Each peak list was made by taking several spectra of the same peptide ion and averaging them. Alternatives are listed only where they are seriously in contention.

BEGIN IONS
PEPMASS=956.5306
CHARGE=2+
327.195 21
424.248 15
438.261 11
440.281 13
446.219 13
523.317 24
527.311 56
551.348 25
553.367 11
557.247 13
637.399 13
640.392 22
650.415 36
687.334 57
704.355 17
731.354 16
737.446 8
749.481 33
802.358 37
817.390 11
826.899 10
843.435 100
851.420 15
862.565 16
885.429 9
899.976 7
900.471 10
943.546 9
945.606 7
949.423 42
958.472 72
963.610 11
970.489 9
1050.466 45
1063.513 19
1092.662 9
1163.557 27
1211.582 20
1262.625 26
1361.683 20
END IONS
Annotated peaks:
687.334: y6
802.358: y7 +D
949.423: y8 +F
1050.466: y9 +T
1163.557: y10 +L
1262.625: y11 +V
1361.683: y12 +V
843.435: y15++ +PNI
899.976: y16++ +L
438.261: b4
551.348: b5 +I
650.415: b6 +V
749.481: b7 +V
862.565: b8 +L
963.610: b9 +T
945.606: b9-H2O
1092.662: b10-H2O
327.195: int. NIV
424.248: int. PNIV
523.317: int. PNIVV
900.471: y16++ 13C
Potential peptides:
* ILPNIVVLTFDPNSDVR	99%
Mods: none
Monoisotopic mass: 1911.0466 Da

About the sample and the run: Sample organism: Zea mays. Ions fragmented via CID.